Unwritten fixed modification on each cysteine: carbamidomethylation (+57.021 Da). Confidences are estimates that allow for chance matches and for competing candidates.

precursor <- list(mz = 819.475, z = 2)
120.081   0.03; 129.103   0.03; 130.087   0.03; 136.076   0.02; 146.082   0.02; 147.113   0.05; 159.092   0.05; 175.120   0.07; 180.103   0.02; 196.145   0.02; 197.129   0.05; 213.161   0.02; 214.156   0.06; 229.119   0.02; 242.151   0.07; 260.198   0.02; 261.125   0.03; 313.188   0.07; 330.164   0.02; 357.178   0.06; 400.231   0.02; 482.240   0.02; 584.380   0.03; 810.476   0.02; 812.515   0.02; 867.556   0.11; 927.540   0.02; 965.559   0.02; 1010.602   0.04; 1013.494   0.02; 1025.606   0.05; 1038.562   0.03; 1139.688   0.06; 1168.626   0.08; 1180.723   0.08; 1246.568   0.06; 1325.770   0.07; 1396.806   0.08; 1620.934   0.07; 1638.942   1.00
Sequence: QLAWLVDRPN[Deamidated]ALIK 0.80; something unlisted 0.20
Peak annotations:
y1-H2O: 129.103
y1-NH3: 130.087
y1: 147.113
W immonium: 159.092
a2: 214.156
b2: 242.151
y2: 260.198
b3: 313.188
b4-NH3: 482.240
p-H2O++: 810.476
y7: 812.515
y8: 927.540
y10: 1139.688
y11: 1325.770
y12: 1396.806

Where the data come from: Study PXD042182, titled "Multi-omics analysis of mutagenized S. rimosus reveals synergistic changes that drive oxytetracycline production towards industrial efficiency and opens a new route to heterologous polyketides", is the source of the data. This sample is of Streptomyces rimosus subsp. rimosus origin. Sample details: material: cells. The protease used was trypsin. Analysis was carried out on Q Exactive HF. Fragment m/z values are singly charged equivalents where a charge could be assigned, and as recorded otherwise.